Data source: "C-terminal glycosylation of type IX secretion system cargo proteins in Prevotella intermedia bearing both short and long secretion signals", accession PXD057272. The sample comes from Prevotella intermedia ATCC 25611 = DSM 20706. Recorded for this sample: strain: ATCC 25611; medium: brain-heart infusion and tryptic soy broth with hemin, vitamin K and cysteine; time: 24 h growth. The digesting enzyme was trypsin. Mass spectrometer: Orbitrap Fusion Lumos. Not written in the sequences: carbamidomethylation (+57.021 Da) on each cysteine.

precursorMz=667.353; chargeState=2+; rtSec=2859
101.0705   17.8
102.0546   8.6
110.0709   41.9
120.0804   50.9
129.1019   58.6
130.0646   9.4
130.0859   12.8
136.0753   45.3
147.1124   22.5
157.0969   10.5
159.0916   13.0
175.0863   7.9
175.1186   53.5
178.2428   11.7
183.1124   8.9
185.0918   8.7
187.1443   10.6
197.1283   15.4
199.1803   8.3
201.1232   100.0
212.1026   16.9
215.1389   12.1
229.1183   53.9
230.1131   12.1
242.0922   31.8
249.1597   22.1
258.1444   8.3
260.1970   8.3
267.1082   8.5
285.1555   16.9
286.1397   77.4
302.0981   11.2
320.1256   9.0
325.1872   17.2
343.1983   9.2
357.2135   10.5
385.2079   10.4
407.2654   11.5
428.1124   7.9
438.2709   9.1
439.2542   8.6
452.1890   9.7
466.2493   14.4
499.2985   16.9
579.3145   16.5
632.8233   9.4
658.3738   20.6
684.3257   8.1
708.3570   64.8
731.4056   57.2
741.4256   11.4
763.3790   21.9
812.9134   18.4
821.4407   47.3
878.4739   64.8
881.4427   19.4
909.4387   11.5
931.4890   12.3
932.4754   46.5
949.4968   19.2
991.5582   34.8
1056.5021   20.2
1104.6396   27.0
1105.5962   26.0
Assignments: y(1) = 147.1124, y(2) = 260.1970, y(3) = 407.2654, y(5) = 579.3145, y(6) = 708.3570, y(7) = 821.4407, y(8) = 949.4968, y(10) = 1105.5962, b(2) = 229.1183, b(3) = 286.1397, b(4) = 385.2079, y(1)-H2O = 129.1019, y(1)-NH3 = 130.0859, y(8)-H2O = 931.4890, y(8)-NH3 = 932.4754, y(8)-H2O++ = 466.2493, b(9)-H2O = 909.4387, b(10)-H2O = 1056.5021, a(2) = 201.1232, a(3) = 258.1444, a(4) = 357.2135, GV internal = 157.0969, GVQ internal = 285.1555, Q[+0.9840]GD internal = 302.0981, GDF internal = 320.1256, immonium Q = 101.0705, immonium F = 120.0804
Proposed sequence: DIGVQIQ[+0.9840]GDFLK (99%)
Chemical formula: C60H96N14O20; Order not fixed by the main ion series: D1-I2, G8-D9